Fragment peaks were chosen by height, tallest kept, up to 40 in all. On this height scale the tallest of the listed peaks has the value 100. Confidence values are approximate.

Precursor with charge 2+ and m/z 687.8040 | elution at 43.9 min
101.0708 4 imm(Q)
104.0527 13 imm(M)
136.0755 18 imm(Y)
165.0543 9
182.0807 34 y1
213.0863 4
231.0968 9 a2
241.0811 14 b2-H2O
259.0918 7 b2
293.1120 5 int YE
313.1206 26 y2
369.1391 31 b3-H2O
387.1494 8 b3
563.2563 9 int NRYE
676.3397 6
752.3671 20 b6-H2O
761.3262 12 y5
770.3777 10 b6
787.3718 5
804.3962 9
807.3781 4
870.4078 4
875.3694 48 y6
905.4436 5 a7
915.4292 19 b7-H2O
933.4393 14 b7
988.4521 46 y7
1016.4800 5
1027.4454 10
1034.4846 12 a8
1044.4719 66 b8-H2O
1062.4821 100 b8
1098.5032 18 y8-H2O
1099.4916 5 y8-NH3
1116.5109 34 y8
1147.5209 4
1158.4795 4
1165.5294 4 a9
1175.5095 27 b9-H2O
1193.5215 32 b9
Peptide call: EEQLNRYEMY
Certainty: 0.99
Competing matches: none
Mods: none; Chemical formula: C59H87N15O21S; Share of listed intensity explained: 91%; From protein: Transcription initiation factor TFIID subunit 11 (TAF11, Q15544); Residues: 115-124; Taxon: Homo sapiens; Neutral mass: 1373.593 Da; Stretches of unproven order: none

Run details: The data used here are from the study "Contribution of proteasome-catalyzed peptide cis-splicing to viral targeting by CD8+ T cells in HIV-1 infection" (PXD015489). This sample is of Homo sapiens origin. Experimental condition: strain: C8166; material: T cell line cells; treatment: HIV-1 IIIB infection; extract: HLA class I-bound peptides (W6/32 immunoprecipitation). Protease treatment was omitted before the peptides were measured. The spectra were recorded on Orbitrap Fusion Lumos.